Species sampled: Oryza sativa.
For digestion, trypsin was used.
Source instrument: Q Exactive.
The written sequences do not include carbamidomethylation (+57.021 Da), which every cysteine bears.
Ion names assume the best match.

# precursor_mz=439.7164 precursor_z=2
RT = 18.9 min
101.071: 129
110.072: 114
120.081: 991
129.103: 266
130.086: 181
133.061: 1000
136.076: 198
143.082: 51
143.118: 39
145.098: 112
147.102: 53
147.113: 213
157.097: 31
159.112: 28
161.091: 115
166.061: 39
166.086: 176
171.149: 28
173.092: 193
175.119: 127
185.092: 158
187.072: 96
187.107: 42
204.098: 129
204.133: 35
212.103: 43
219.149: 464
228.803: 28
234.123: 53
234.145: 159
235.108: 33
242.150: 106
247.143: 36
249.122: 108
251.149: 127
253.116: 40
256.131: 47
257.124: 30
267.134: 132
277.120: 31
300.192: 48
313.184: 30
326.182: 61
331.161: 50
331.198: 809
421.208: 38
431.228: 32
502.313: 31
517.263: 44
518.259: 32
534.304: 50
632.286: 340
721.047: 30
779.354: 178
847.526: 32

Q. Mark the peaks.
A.
120.081	imm(F)
129.103	y1-H2O
130.086	y1-NH3
147.113	y1
157.097	PS-CO internal
185.092	PS internal
187.072	DA internal
219.149	a2
234.145	y2
247.143	b2
313.184	y3-H2O
331.198	y3
517.263	y5
632.286	y6
779.354	y7

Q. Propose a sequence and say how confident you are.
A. VFDADPSK [almost certain, 99%]

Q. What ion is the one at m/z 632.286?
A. The peak at m/z 632.286 belongs to y6, i.e. the last 6 residues (DADPSK), charge 1+.